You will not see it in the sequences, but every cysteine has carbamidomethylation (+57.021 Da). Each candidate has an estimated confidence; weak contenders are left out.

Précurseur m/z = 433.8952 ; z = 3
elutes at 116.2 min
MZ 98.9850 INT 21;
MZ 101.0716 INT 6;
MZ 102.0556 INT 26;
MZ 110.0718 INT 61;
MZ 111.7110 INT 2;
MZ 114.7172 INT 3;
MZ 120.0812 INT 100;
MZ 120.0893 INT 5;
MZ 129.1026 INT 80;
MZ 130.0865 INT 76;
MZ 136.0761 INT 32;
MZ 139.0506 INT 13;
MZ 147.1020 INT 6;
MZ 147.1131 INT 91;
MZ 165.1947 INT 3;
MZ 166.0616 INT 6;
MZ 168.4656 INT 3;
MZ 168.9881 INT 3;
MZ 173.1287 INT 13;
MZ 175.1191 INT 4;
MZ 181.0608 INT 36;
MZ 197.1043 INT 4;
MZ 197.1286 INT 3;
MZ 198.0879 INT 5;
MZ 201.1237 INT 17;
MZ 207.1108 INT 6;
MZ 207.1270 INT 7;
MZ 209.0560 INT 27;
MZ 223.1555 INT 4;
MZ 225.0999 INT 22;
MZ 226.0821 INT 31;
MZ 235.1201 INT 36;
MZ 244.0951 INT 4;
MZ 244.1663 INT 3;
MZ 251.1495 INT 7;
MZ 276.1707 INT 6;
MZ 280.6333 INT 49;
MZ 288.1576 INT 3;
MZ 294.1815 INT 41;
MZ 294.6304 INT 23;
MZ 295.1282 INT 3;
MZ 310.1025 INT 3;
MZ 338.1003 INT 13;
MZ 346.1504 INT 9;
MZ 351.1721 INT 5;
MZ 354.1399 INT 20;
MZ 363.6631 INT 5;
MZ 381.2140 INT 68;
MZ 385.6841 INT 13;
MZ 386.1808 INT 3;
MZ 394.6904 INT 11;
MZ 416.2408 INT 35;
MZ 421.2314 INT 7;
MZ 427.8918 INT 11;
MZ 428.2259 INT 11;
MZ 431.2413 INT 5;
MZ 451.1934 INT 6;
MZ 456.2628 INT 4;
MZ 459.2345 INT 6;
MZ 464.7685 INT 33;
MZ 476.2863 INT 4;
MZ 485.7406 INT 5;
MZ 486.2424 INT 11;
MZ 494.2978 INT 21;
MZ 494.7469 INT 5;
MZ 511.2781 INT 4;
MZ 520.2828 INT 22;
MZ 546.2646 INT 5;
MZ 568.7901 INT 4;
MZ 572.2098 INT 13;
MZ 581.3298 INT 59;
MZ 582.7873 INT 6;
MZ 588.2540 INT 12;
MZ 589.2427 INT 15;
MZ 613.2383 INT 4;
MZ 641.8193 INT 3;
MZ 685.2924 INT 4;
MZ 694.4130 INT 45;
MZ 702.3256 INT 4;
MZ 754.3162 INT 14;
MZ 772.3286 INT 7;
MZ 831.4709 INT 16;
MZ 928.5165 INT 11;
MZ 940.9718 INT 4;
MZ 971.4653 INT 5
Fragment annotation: 101.0716 a1, 102.0556 E immonium, 110.0718 H immonium, 120.0812 F immonium, 129.1026 y1-H2O, 130.0865 y1-NH3, 147.1131 y1, 173.1287 internal LS-CO, 201.1237 internal LS, 223.1555 internal HL-CO, 225.0999 b2-H2O, 226.0821 b2-NH3, 235.1201 internal PH, 244.0951 internal NE, 251.1495 internal HL, 276.1707 y2-H2O, 288.1576 internal SLS, 294.1815 y2, 294.6304 b5-H2O²⁺, 351.1721 b6-H2O²⁺, 354.1399 b3-H2O, 381.2140 y3, 394.6904 b7-H2O²⁺, 416.2408 y7²⁺, 427.8918 prec-H2O³⁺, 428.2259 prec-H2O³⁺ iso1, 451.1934 b4-H2O, 464.7685 y8²⁺, 476.2863 y4-H2O, 494.2978 y4, 494.7469 b9-H2O²⁺, 520.2828 y9-H2O²⁺, 581.3298 y5, 588.2540 b5-H2O, 589.2427 b5-NH3, 694.4130 y6, 702.3256 b6-NH3, 831.4709 y7
Best match: QNEPHLSLSFK, 99%
Monoisotopic mass: 1298.6619 Da
Intensity explained: 72%
Cleavages seen: 8 of 10
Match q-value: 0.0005
Observed mass: 1298.664 Da

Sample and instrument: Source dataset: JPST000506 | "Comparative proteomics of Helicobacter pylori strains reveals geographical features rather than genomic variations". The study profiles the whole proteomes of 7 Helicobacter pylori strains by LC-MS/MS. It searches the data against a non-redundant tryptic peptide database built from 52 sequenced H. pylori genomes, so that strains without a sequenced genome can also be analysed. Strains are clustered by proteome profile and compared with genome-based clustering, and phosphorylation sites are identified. Sample details: organism: Helicobacter pylori. enzyme=trypsin.